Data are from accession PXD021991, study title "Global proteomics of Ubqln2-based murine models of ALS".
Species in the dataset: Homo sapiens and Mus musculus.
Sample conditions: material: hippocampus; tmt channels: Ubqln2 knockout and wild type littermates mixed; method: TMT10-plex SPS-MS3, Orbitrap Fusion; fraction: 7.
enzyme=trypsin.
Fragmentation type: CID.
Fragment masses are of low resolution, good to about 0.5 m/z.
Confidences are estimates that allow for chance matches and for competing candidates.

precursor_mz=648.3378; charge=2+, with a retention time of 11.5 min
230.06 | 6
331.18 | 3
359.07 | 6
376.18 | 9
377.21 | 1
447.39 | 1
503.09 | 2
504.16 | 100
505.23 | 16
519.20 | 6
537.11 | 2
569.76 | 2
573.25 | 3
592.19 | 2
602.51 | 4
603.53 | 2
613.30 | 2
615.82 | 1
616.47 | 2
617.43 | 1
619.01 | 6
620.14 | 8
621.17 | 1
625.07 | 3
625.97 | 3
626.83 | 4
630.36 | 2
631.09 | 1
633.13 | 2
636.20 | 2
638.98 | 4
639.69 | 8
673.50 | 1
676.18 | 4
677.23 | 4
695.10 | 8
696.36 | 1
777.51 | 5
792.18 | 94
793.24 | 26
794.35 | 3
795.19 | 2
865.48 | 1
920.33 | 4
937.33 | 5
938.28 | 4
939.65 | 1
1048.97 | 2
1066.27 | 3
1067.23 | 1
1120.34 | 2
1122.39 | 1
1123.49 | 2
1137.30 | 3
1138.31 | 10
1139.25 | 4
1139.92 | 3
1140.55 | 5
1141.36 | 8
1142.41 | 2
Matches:
  (+229.16)-EC(+57.02)TGN(+0.98)GAK(+229.16) (confidence 0.99)
Modifications: a TMT 6/10/11-plex tag on the N-terminus, carbamidomethylation on C2, deamidation on N5 and a TMT 6/10/11-plex tag on K8
Calculated monoisotopic mass: 1294.6593 Da
Mass error: +1.3 ppm
Protein match: Junctophilin-3 (Jph3, Q9ET77)
Organism: Mus musculus
Observed mass: 1294.661 Da
Peak labels:
y3: 504.16
b5: 792.18
b5 iso1: 793.24
y3 iso1: 505.23
y1: 376.18
b3: 620.14
b2: 519.20
b1: 359.07
y7: 937.33
b4: 677.23
y5: 676.18
a1: 331.18
b3 iso1: 621.17
y1 iso1: 377.21